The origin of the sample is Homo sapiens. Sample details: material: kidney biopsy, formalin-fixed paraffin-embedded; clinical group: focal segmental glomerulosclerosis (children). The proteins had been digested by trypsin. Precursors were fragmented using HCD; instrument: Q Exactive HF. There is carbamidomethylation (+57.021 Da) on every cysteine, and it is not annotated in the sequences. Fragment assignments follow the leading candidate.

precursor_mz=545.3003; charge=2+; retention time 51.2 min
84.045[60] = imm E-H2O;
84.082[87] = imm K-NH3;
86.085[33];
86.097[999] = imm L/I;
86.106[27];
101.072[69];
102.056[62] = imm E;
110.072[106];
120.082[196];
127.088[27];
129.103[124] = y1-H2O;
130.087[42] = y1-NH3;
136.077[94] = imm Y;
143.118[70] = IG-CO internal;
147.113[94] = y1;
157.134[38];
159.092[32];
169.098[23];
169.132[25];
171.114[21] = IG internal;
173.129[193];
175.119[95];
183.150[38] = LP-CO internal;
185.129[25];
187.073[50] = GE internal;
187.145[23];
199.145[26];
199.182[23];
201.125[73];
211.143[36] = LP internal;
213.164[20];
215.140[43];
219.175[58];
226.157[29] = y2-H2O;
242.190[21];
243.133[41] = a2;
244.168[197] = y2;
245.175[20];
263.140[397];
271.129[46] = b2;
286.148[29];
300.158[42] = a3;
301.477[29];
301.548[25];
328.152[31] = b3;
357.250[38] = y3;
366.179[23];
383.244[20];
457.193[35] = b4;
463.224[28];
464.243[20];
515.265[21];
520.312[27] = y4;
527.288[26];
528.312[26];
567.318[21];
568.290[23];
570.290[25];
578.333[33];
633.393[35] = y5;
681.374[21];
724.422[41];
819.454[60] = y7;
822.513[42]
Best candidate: (+27.99)-EIGELYLPK
P(correct): 0.85
Alternatives: none found
Molecular formula: C51H80N10O16
Monoisotopic mass: 1088.5754 Da
Precursor error: +9.8 ppm
Cleavages seen: 7 of 8
Organism: Homo sapiens
Observed mass: 1088.586 Da